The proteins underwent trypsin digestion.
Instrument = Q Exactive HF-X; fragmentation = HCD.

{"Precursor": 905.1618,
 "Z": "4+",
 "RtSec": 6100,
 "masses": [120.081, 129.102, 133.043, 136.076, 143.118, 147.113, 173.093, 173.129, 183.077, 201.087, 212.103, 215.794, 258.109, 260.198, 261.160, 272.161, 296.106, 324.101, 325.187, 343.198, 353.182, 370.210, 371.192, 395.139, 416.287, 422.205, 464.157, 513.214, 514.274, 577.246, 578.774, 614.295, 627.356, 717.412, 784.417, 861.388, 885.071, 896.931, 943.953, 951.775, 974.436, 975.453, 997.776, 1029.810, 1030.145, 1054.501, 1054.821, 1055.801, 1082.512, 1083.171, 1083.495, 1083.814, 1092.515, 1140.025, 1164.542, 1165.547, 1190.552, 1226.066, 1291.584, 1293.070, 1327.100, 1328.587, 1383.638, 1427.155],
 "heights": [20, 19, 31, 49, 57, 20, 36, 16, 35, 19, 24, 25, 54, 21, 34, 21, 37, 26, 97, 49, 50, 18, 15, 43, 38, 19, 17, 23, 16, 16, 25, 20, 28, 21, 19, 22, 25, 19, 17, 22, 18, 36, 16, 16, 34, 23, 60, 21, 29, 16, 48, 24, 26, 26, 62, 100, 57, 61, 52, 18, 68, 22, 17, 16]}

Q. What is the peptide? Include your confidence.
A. EAGIC(+57.02)YASIAMATDYDC(+57.02)WKEHEEAVSVDGVLK (prob. 99%)

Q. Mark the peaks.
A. 147.113 -> y1; 260.198 -> y2; 416.287 -> y4; 717.412 -> y7; 1082.512 -> y18^2; 1140.025 -> y19^2; 1190.552 -> y20^2; 1226.066 -> y21^2; 1291.584 -> y22^2; 861.388 -> y22^3; 1327.100 -> y23^2; 885.071 -> y23^3; 1383.638 -> y24^2; 1427.155 -> y25^2; 951.775 -> y25^3; 975.453 -> y26^3; 1029.810 -> y27^3; 201.087 -> b2; 258.109 -> b3; 371.192 -> b4; 129.102 -> y1-H2O; 183.077 -> b2-H2O; 353.182 -> b4-H2O; 513.214 -> b5-H2O; 173.093 -> a2; 343.198 -> a4; 272.161 -> int. ASI; 296.106 -> int. C(+57.02)Y-CO; 324.101 -> int. C(+57.02)Y; 395.139 -> int. C(+57.02)YA; 133.043 -> Imm-C(cam); 136.076 -> Imm-Y; 1030.145 -> y27^3 13C

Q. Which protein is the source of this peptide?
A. S-methyl-5'-thioadenosine phosphorylase (Mtap, Q9CQ65), residues 207 to 238.